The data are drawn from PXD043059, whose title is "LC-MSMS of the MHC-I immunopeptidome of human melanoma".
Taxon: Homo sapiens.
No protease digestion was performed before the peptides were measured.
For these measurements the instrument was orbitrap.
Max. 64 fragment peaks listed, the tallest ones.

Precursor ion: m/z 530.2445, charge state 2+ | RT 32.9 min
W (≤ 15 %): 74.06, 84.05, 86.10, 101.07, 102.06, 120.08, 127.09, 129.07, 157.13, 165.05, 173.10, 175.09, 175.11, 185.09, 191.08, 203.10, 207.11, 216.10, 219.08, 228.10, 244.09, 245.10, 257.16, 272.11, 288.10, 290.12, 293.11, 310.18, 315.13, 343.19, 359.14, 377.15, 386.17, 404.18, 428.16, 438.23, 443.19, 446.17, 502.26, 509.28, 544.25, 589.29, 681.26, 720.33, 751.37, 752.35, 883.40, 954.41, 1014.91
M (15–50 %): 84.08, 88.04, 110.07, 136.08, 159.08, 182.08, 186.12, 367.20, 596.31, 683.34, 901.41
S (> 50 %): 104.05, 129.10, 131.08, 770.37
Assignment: SAMSSSAAGKY
Conf.: 99%
PTMs: none; Molecular formula: C43H70N12O17S; Error: +3.9 ppm; Matched intensity: 69%; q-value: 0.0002; Protein: Neuron navigator 3 (NAV3, Q8IVL0); Residues: 1465-1475; Taxon: Homo sapiens
Interpreted peaks: y1 = 182.08, y2 = 310.18, y3 = 367.20, y4 = 438.23, y5 = 509.28, y6 = 596.31, y7 = 683.34, y8 = 770.37, y9 = 901.41, b2 = 159.08, b3 = 290.12, b4 = 377.15, y8-H2O = 752.35, y9-H2O = 883.40, b3-H2O = 272.11, b4-H2O = 359.14, b5-H2O = 446.17, a2 = 131.08, int. AG-CO = 101.07, int. AG = 129.07, int. GK = 186.12, int. MS-CO = 191.08, int. MS = 219.08, int. AGK = 257.16, K-NH3 immonium = 84.08, M immonium = 104.05, Y immonium = 136.08